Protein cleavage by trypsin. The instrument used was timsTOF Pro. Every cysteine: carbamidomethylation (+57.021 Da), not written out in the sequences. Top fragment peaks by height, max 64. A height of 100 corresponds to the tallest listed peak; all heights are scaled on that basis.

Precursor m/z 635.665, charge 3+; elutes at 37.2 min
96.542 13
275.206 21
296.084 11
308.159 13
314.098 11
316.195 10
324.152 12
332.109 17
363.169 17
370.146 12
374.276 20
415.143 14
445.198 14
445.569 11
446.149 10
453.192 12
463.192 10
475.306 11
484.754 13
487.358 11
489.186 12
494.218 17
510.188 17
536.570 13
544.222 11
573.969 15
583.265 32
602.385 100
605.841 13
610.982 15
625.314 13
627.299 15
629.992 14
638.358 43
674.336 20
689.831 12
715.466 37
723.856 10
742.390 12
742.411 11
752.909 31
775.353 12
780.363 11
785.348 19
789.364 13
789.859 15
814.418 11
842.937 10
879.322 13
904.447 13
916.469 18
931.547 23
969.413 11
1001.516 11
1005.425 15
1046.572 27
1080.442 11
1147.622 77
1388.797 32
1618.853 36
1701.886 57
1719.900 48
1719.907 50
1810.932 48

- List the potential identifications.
  GQTDDLKTDSEIDLVKK
Est. probability: 99%

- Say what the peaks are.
  275.21 [y2]; 314.10 [internal TDD-H2O]; 332.11 [internal TDD]; 374.28 [y3]; 487.36 [y4]; 573.97 [y15+++]; 602.39 [y5]; 629.99 [p-NH3+++]; 638.36 [y11++]; 715.47 [y6]; 931.55 [y8]; 1046.57 [y9]; 1147.62 [y10]; 1388.80 [y12]; 1618.85 [y14]; 1701.89 [y15-H2O]; 1719.90 [y15]